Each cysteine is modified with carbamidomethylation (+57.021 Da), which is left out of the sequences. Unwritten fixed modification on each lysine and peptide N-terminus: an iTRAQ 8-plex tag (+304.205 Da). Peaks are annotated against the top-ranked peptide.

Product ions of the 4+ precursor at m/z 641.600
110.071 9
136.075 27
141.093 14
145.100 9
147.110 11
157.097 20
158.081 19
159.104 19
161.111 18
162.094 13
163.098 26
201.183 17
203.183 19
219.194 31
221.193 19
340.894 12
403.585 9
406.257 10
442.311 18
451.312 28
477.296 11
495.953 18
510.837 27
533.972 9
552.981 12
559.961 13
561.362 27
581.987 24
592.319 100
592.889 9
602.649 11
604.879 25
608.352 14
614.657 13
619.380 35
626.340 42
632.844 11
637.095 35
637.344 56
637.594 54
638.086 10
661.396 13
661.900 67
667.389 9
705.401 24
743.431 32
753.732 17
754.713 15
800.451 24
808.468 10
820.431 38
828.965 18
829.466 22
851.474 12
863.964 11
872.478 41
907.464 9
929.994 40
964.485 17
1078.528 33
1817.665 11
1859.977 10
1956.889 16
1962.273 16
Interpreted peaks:
451.31  y(1)
442.31  y(2)++
510.84  y(3)++
340.89  y(3)+++
561.36  y(4)++
604.88  y(5)++
403.59  y(5)+++
661.90  y(6)++
743.43  y(7)++
495.95  y(7)+++
800.45  y(8)++
533.97  y(8)+++
828.97  y(9)++
552.98  y(9)+++
872.48  y(10)++
581.99  y(10)+++
929.99  y(11)++
406.26  b(1)
477.30  b(2)
592.32  b(3)
705.40  b(4)
820.43  b(5)
907.46  b(6)
964.49  b(7)
1078.53  b(8)
863.96  y(10)-NH3++
637.10  precursor-H2O++++
637.34  precursor-NH3++++
110.07  imm H
136.08  imm Y
637.59  precursor-NH3++++ 13C
829.47  y(9)++ 13C
Potential peptides:
- TADIDSGNYNSTHKK, 0.99
Modified residues: only the fixed ones
Formula: C89[13C]21H179N30[15N]3O36
Theoretical neutral mass: 2562.3806 Da
Share of listed intensity explained: 63%
Bond coverage: 14 of 14
Measured neutral mass: 2562.371 Da
Residues whose order the peaks leave open: none

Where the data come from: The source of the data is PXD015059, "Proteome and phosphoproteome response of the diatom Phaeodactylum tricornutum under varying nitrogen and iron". In terms of species, the sample is from Phaeodactylum tricornutum. The data come from LTQ Orbitrap Velos.